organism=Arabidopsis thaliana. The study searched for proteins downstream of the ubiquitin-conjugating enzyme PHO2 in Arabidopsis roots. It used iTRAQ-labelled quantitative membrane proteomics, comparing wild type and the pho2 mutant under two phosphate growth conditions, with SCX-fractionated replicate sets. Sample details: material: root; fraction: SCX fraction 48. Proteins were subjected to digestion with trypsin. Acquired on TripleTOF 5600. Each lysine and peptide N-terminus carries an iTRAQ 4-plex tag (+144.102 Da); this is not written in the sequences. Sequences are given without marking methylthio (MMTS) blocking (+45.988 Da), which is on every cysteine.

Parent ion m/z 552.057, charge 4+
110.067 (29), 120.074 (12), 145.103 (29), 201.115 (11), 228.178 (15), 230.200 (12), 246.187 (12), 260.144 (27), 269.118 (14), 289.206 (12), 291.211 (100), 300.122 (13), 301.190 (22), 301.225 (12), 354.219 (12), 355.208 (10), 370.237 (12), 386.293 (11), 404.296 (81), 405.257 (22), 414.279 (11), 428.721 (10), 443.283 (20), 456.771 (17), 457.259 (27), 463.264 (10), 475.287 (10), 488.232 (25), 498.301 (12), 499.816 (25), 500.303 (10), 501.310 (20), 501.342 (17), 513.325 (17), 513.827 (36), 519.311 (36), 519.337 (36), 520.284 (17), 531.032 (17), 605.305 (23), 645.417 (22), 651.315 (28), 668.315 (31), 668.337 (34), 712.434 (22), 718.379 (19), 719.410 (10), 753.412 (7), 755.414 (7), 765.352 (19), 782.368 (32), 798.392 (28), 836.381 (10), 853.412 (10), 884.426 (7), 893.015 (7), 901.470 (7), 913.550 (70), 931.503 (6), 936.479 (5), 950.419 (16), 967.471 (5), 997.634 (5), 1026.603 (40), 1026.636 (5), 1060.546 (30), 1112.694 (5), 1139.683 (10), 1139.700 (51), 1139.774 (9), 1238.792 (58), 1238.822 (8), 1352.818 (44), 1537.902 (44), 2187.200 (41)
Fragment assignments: y1 291.211, y2 404.296, y4 668.315, y5 782.368, y6 853.412, b3 645.417, b6 913.550, b7 1026.603, b8 1139.700, b9 1238.792, b10 1352.818, b11++ 712.434, b12 1537.902, b14++ 901.470, y2-H2O 386.293, y3-H2O 501.310, y5-NH3 765.352, y6-NH3 836.381, y7-NH3 950.419, b2-H2O 355.208
Likeliest peptide: DLKPGNLLVNANCDLK
Assignment confidence: 99%
Monoisotopic mass: 2204.2023 Da
Backbone bonds with an ion: 10 of 15
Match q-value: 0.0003
Measured neutral mass: 2204.199 Da
Residues the ladder does not order: D1-K3, P4-N6, C13-D14